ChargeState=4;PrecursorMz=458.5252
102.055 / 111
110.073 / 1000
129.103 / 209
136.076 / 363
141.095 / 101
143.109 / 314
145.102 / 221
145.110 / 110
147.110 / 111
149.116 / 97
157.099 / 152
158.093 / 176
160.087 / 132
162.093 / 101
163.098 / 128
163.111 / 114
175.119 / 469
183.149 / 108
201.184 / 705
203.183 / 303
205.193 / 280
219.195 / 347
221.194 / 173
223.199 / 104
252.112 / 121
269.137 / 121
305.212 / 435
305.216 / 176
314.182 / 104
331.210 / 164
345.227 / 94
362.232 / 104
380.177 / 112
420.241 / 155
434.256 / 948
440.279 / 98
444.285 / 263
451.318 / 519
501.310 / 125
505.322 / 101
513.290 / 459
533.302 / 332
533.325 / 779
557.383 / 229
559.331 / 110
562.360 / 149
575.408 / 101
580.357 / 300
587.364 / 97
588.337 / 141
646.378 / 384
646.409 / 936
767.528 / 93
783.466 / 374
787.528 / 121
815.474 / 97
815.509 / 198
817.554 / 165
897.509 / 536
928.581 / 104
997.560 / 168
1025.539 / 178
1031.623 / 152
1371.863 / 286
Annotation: 102.055: imm. E, 110.073: imm. H, 305.212: cleaved tag, 434.256: b1, 451.318: y1, 505.322: a2, 513.290: b6++, 533.325: b2, 580.357: y2, 646.409: b3, 783.466: b4, 897.509: b5
Candidates:
1) [+304.2054]-EVIHNQLLEK[+304.2054]	confident, 99%
Calculated mass: 1830.0825 Da
Error: -5.9 ppm
Bonds covered: 8 of 9
Measured neutral mass: 1830.072 Da
Residues the ladder does not order: none

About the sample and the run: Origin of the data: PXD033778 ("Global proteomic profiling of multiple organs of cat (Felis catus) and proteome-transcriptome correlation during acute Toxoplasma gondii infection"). Sampled organism(s): Felis catus. The sample: time: 7 days post-infection. Proteolysis was carried out with trypsin. Analysis was carried out on TripleTOF 5600.